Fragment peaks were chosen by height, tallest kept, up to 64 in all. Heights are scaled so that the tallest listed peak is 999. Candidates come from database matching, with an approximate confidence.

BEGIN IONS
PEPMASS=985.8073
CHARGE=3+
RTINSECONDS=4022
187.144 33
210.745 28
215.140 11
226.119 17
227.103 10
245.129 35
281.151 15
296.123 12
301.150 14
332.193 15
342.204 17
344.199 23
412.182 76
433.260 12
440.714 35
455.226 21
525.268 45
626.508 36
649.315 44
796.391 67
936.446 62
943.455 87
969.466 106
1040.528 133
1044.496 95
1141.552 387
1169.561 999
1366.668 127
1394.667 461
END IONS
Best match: (fo)-RVEQAAQSAAEPQPDTLGAAPEGQPFVY
Confidence: 30%
Next best: something else - 70%
Peaks accounted for: {"internal TL-CO": 187.14, "internal TL": 215.14, "internal PQ": 226.12, "internal EP": 227.10, "internal PF": 245.13, "y2": 281.15, "internal PFV": 344.20, "internal PEGQ": 412.18, "b8-H2O++": 440.71, "y4": 525.27, "y8": 936.45, "b9": 969.47, "b10": 1040.53, "b11": 1169.56, "a13": 1366.67, "b13": 1394.67}

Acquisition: Sample origin: Chlamydomonas reinhardtii. The sample: material: cells, membrane-enriched pellet; treatment: control (UV-B blocked); time: 16 h; medium: High Salt Medium. Protease used: trypsin. Measurements were performed with Q Exactive HF as the instrument.